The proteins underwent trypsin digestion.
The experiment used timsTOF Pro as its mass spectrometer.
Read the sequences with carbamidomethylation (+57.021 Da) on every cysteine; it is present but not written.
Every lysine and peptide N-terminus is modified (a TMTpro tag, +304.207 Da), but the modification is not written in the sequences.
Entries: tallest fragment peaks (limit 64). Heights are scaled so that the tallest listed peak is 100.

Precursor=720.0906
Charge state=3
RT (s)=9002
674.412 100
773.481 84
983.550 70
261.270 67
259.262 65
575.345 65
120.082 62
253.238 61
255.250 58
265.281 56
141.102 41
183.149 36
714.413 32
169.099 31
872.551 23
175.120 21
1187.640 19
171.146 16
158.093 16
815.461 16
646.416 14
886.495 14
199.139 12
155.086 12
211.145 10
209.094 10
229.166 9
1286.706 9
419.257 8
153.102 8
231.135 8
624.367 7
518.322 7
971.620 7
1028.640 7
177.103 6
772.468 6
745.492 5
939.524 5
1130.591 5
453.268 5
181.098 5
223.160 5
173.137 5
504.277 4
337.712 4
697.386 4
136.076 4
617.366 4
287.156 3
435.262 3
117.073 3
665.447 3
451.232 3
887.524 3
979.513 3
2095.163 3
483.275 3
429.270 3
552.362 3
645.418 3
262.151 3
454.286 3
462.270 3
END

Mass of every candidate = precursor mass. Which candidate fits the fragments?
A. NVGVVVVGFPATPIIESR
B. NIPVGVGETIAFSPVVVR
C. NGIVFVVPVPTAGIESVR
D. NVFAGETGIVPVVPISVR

The peptide is NVGVVVVGFPATPIIESR (A).

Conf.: very strong
Fragment matches:
175.120 y1
262.151 y2
504.277 y4
617.366 y5
714.413 y6
815.461 y7
886.495 y8
983.550 y9
1187.640 y11
1286.706 y12
419.257 b1
518.322 b2
575.345 b3
674.412 b4
773.481 b5
872.551 b6
971.620 b7
1028.640 b8
158.093 y1-NH3
697.386 y6-NH3
483.275 y9-H2O 2+
646.416 a4
745.492 a5
183.149 internal PI-CO
211.145 internal PI
453.268 internal PIIE
120.082 imm F